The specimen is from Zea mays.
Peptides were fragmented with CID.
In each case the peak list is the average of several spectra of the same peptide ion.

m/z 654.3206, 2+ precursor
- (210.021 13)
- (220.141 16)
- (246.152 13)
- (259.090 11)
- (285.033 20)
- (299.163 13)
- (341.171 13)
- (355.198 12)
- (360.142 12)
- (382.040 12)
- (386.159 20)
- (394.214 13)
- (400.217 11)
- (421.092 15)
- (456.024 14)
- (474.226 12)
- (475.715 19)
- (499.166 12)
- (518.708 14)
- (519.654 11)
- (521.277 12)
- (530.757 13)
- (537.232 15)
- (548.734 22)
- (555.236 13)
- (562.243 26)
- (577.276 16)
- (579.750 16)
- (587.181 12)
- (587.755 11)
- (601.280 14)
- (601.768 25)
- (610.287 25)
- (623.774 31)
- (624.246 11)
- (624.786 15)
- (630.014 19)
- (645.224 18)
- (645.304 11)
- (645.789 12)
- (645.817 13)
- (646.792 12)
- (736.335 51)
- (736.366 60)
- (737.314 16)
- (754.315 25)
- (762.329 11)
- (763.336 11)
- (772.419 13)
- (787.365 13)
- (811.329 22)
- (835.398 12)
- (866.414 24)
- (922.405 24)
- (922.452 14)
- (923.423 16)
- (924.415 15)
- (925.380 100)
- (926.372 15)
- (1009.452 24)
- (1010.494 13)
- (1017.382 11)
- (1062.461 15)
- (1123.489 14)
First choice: AINSGEQSQFAR
Estimated probability: 99%
Chemical formula: C54H86N18O20 | Calculated mass: 1306.6266 Da | Share of listed intensity explained: 23% | Bonds covered: 6 of 11 | Order not fixed by the main ion series: A1-I2, G5-E6, Q7-S8, Q9-F10, A11-R12
What each peak is:
- (210.021 13) "none"
- (220.141 16) "none"
- (246.152 13) "y(2)"
- (259.090 11) "none"
- (285.033 20) "none"
- (299.163 13) "b(3)"
- (341.171 13) "none"
- (355.198 12) "none"
- (360.142 12) "none"
- (382.040 12) "none"
- (386.159 20) "none"
- (394.214 13) "none"
- (400.217 11) "none"
- (421.092 15) "none"
- (456.024 14) "none"
- (474.226 12) "none"
- (475.715 19) "none"
- (499.166 12) "none"
- (518.708 14) "none"
- (519.654 11) "none"
- (521.277 12) "y(4)"
- (530.757 13) "none"
- (537.232 15) "none"
- (548.734 22) "none"
- (555.236 13) "b(6)-NH3"
- (562.243 26) "y(10)(2+)"
- (577.276 16) "none"
- (579.750 16) "none"
- (587.181 12) "none"
- (587.755 11) "none"
- (601.280 14) "none"
- (601.768 25) "none"
- (610.287 25) "y(11)-NH3(2+)"
- (623.774 31) "none"
- (624.246 11) "none"
- (624.786 15) "none"
- (630.014 19) "none"
- (645.224 18) "none"
- (645.304 11) "parent-H2O(2+)"
- (645.789 12) "none"
- (645.817 13) "parent-NH3(2+)"
- (646.792 12) "none"
- (736.335 51) "none"
- (736.366 60) "y(6)"
- (737.314 16) "none"
- (754.315 25) "none"
- (762.329 11) "none"
- (763.336 11) "none"
- (772.419 13) "none"
- (787.365 13) "b(8)"
- (811.329 22) "none"
- (835.398 12) "none"
- (866.414 24) "none"
- (922.405 24) "none"
- (922.452 14) "y(8)"
- (923.423 16) "none"
- (924.415 15) "none"
- (925.380 100) "none"
- (926.372 15) "none"
- (1009.452 24) "y(9)"
- (1010.494 13) "none"
- (1017.382 11) "none"
- (1062.461 15) "b(10)"
- (1123.489 14) "y(10)"